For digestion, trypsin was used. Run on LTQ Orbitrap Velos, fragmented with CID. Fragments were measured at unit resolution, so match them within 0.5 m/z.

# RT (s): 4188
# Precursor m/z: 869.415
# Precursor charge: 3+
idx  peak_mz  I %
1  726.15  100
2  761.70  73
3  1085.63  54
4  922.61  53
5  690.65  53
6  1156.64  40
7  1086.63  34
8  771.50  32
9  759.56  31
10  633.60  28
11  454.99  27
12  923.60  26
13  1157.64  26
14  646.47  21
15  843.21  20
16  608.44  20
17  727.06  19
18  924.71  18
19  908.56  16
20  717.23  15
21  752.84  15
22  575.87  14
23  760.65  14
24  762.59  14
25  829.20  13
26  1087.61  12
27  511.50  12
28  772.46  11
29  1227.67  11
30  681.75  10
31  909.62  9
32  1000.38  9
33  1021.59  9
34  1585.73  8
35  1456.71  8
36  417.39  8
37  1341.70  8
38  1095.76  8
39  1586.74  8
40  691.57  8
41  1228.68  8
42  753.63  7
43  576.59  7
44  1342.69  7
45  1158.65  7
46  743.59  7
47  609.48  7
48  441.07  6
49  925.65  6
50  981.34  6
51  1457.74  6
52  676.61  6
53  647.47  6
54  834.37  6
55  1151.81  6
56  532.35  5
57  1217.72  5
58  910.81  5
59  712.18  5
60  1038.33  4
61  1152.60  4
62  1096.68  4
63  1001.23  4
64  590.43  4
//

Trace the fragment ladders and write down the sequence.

The precursor at m/z 869.415 with charge 3+ has a neutral mass of 2605.223 Da.

y-ion series, C-terminus onward, starting at 19.018 (water plus a proton):
y ion 417.39: +398.37 = a stretch that the mass alone does not identify
y ion 532.35: +114.96 = D
y ion 646.47: +114.12 = N
y ion 759.56: +113.09 = L/I
y ion 922.61: +163.05 = Y
y ion 1085.63: +163.02 = Y
y ion 1156.64: +71.01 = A
y ion 1227.67: +71.03 = A
y ion 1341.70: +114.03 = N
y ion 1456.71: +115.01 = D
y ion 1585.73: +129.02 = E
From the last y ion to the intact peptide (MH+): 1020.50 = a stretch that the mass alone does not identify

b ladder from the N-terminus, baseline proton = 1.007:
b ion 608.44: +607.43 = possibly F + R, or M(+15.99) + R, after taking off the terminal +304.21
b ion 771.50: +163.06 = Y
b ion 908.56: +137.06 = H
b ion 1021.59: +113.03 = L/I

Combined: [607.43]YHLEDNAAYYLND[398.37]. These steps give only the mass of each gap. L = Leu or Ile.

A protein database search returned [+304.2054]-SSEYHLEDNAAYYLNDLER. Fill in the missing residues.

607.43 = [+304.2054]-SSE (calculated 607.312)
398.37 = LER (calculated 398.228)
Peptide mass: 2605.224 Da (calculated).

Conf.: 0.99
Ions assigned: 417.39 = y3 | 454.99 = b5^2 | 511.50 = b6^2 | 532.35 = y4 | 575.87 = b7^2 | 590.43 = b3-18 | 608.44 = b3 | 609.48 = b3 isotope | 633.60 = b8^2 | 646.47 = y5 | 647.47 = y5 isotope | 690.65 = b9^2 | 717.23 = b10-18^2 | 726.15 = b10^2 | 743.59 = a4 | 759.56 = y6 | 760.65 = y6 isotope | 761.70 = b11^2 | 771.50 = b4 | 772.46 = b4 isotope | 843.21 = b12^2 | 908.56 = b5 | 909.62 = b5 isotope | 922.61 = y7 | 923.60 = y7 isotope | 981.34 = b14^2 | 1000.38 = y16^2 | 1021.59 = b6 | 1038.33 = b15^2 | 1085.63 = y8 | 1086.63 = y8 isotope | 1095.76 = b16^2 | 1156.64 = y9 | 1157.64 = y9 isotope | 1227.67 = y10 | 1228.68 = y10 isotope | 1341.70 = y11 | 1342.69 = y11 isotope | 1456.71 = y12 | 1457.74 = y12 isotope | 1585.73 = y13 | 1586.74 = y13 isotope